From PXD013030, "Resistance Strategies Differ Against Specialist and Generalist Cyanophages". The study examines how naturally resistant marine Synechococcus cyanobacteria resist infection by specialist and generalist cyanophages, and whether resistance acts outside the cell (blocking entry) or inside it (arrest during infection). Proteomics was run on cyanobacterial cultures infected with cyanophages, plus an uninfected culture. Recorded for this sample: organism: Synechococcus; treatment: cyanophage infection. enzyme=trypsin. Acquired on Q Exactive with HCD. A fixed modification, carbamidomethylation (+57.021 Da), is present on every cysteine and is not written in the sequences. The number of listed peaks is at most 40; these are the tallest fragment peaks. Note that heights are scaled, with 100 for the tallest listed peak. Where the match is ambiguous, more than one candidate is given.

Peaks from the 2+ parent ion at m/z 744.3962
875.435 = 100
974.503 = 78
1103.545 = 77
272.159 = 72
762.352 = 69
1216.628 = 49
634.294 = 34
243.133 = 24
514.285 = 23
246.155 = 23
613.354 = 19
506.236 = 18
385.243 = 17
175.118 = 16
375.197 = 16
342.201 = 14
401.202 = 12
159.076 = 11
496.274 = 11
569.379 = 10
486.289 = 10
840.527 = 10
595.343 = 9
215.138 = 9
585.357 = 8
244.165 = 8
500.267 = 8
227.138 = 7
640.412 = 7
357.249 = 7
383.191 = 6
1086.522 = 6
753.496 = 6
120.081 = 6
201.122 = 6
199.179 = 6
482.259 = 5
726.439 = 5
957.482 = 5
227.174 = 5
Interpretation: TGILEVLQQMEAR
Conf.: 0.99
PTMs: none; Elemental formula: C63H110N18O21S; Monoisotopic mass: 1486.7814 Da; Precursor mass error: -2.4 ppm; Share of listed intensity explained: 90%; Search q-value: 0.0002; Neutral mass: 1486.778 Da; Stretches of unproven order: T1-G2
Fragment matches: 175.118: y1 +R, 246.155: y2 +A, 375.197: y3 +E, 506.236: y4 +M, 634.294: y5 +Q, 762.352: y6 +Q, 875.435: y7 +L, 974.503: y8 +V, 1103.545: y9 +E, 1216.628: y10 +L, 159.076: b2 +TG, 272.159: b3 +I, 385.243: b4 +L, 514.285: b5 +E, 613.354: b6 +V, 726.439: b7 +L, 957.482: y8-NH3, 1086.522: y9-NH3, 496.274: b5-H2O, 595.343: b6-H2O, 244.165: a3, 357.249: a4, 486.289: a5, 585.357: a6, 199.179: internal IL-CO, 215.138: internal LE-CO, 227.174: internal IL, 243.133: internal LE, 342.201: internal LEV